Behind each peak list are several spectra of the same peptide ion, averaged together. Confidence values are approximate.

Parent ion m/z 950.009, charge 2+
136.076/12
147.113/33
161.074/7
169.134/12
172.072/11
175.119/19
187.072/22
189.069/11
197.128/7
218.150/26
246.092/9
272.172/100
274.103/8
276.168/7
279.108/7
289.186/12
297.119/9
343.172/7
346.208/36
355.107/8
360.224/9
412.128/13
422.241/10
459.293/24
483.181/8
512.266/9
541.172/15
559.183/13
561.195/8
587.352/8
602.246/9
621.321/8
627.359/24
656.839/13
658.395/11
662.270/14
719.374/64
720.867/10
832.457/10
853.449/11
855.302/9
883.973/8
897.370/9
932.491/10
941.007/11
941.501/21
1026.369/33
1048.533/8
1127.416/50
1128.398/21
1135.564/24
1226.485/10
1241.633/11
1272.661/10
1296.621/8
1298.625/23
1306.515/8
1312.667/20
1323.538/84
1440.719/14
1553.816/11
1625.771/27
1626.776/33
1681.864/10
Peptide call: LRGSVNPEC[Propionamide]TLAQLGAAK
Probability: 0.99
Formula: C80H139N25O26S
Taxon: Escherichia coli
Fragment ions:
* 147.113 = y1
* 218.150 = y2
* 289.186 = y3
* 346.208 = y4
* 459.293 = y5
* 587.352 = y6
* 621.321 = b11²⁺
* 627.359 = b6
* 656.839 = b12²⁺
* 658.395 = y7
* 720.867 = b13²⁺
* 853.449 = b8
* 941.007 = parent-H2O²⁺
* 941.501 = parent-NH3²⁺
* 1241.633 = b11
* 1272.661 = y12
* 1312.667 = b12
* 1440.719 = b13
* 1553.816 = b14
* 1681.864 = b16

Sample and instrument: The specimen is from Escherichia coli. Fragmentation method: HCD.